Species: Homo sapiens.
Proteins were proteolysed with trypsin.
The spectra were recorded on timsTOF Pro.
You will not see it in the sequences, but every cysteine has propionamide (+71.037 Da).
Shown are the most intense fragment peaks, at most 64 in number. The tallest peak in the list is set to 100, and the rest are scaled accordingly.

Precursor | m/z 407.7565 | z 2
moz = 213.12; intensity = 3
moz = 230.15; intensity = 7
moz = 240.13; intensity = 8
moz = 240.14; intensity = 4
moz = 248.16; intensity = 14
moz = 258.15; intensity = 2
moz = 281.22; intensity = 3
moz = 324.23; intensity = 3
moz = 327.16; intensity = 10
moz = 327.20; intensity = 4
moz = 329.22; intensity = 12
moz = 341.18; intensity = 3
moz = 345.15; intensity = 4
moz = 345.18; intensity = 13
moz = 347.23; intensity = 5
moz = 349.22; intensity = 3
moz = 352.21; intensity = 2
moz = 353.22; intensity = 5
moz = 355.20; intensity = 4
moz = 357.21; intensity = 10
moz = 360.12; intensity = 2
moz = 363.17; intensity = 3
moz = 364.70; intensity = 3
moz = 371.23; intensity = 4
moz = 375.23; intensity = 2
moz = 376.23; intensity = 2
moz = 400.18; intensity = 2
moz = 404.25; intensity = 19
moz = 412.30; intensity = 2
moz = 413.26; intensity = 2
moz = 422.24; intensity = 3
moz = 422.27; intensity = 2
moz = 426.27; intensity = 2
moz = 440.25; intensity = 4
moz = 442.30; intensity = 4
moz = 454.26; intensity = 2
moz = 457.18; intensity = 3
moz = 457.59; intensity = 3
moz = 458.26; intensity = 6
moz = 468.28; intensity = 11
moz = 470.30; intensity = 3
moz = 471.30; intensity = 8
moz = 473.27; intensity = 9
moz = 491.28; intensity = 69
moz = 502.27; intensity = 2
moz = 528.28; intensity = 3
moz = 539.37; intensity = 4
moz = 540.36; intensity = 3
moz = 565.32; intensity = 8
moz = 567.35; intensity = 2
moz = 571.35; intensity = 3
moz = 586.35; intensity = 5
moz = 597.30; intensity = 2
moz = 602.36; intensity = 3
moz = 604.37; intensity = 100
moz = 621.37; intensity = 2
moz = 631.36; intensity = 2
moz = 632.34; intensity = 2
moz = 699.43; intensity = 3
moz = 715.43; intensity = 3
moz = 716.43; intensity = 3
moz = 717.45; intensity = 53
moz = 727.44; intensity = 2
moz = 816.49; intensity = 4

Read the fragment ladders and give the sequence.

Taking the precursor at m/z 407.7565 with its charge of 2+, we get a neutral mass of 813.498 Da.

y fragments, read from the C-terminus, starting with one water and one proton (19.018):
y2 248.16: +229.14 = a gap that fits K + T (order open)
y3 347.23: +99.07 = V
y4 404.25: +57.02 = G
y5 491.28: +87.03 = S
y6 604.37: +113.09 = L/I
y7 717.45: +113.08 = L/I
Spacing between the final y ion and MH+: 97.06 = P

b ions: N-terminus first, starting mass one proton (1.007):
b 324.23: +323.22 = a gap of unknown composition
b 468.28: +144.05 = a gap that fits G + S (order open)
b 567.35: +99.07 = V
Beyond the last b ion, up to the whole peptide (MH+, less water): 229.15 = a gap that fits K + T (order open)

Partial sequence: PLLSGV[229.14 Da]. L is written for L/I.

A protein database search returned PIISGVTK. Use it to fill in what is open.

TK weighs 229.143, for the gap of 229.14.
The whole peptide comes to 813.496 Da, against 813.498 measured.

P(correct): 99%
Peak labels: 604.37: y6, 491.28: y5, 717.45: y7, 404.25: y4, 248.16: y2, 345.18: int SGVT, 329.22: y3-H2O, 468.28: b5, 357.21: int ISGV, 473.27: y5-H2O, 240.13: int ISG-H2O, 230.15: y2-H2O, 347.23: y3, 586.35: y6-H2O, 371.23: int IISG, 324.23: b3, 567.35: b6, 258.15: int ISG